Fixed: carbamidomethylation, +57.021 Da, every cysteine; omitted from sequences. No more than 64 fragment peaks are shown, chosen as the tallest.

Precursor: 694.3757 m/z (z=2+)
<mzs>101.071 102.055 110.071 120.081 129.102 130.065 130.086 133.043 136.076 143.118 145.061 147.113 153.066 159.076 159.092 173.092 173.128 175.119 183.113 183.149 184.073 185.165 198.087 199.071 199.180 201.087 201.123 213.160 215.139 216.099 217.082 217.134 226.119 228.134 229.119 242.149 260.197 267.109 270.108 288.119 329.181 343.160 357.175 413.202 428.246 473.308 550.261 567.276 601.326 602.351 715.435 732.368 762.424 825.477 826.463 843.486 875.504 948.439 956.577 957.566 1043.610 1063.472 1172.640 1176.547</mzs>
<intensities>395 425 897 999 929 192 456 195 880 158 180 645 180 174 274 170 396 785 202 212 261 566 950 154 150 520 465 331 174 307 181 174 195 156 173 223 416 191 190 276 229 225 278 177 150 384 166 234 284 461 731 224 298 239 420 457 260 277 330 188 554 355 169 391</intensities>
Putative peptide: GSAESLQLENVLK (99%)
Mass error: +1.0 ppm
Matched intensity: 43%
Bonds covered: 10 of 12
Fragment annotation: 147.11 -> y1 +K | 260.20 -> y2 +L | 473.31 -> y4 +NV | 602.35 -> y5 +E | 715.44 -> y6 +L | 843.49 -> y7 +Q | 956.58 -> y8 +L | 1043.61 -> y9 +S | 145.06 -> b2 +GS | 216.10 -> b3 +A | 129.10 -> y1-H2O | 130.09 -> y1-NH3 | 825.48 -> y7-H2O | 826.46 -> y7-NH3 | 198.09 -> b3-H2O | 270.11 -> internal SAE-H2O | 288.12 -> internal SAE | 329.18 -> internal SLQ | 343.16 -> internal ENV | 357.18 -> internal LEN | 101.07 -> Q immonium | 102.06 -> E immonium

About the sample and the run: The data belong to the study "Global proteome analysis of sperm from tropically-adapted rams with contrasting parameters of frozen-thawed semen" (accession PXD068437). The material is from Ovis aries. Label-free shotgun proteomics of sperm from tropically adapted hair rams classified as high or low semen freezability based on the loss of post-thaw motility. Each ram contributed two pooled sperm samples, from odd- and even-numbered collection days, each run in technical duplicate. The aim was to find proteins linked to sperm cryotolerance. Sample details: strain: hair sheep. Protein cleavage by trypsin. Tandem mass spectra were obtained on Q Exactive Plus.